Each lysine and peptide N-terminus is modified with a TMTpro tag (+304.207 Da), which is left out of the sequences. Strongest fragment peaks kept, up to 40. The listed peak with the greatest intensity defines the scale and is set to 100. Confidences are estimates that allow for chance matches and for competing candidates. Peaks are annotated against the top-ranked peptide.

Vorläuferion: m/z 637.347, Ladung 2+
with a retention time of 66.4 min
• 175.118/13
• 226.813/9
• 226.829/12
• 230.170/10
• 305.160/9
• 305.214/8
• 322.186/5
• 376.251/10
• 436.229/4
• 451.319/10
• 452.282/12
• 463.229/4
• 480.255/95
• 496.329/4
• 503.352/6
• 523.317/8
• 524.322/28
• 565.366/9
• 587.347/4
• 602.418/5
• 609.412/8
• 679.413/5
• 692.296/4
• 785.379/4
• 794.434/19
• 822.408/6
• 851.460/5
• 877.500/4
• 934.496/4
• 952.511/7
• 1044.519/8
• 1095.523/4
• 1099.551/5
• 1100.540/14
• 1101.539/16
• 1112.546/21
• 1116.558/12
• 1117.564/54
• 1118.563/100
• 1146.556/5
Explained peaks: 175.12 y1 +R, 322.19 y2 +F, 480.26 y4 +GT, 822.41 y7 +LND, 452.28 b1 +F, 565.37 b2 +L, 679.41 b3 +N, 794.43 b4 +D, 851.46 b5 +G, 952.51 b6 +T, 305.16 y2-NH3, 463.23 y4-NH3, 692.30 y6-NH3, 934.50 b6-H2O, 305.21 cleaved tag
Matches: {"FLNDGTFR": "secure, 99%"}
Modifications: only the fixed ones; Calculated mass: 1272.6787 Da; Bonds covered: 7 of 7; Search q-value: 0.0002; Observed mass: 1272.679 Da; Residues the ladder does not order: none

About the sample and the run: Peptides were generated by digestion with trypsin. MS instrument: Orbitrap Fusion Lumos.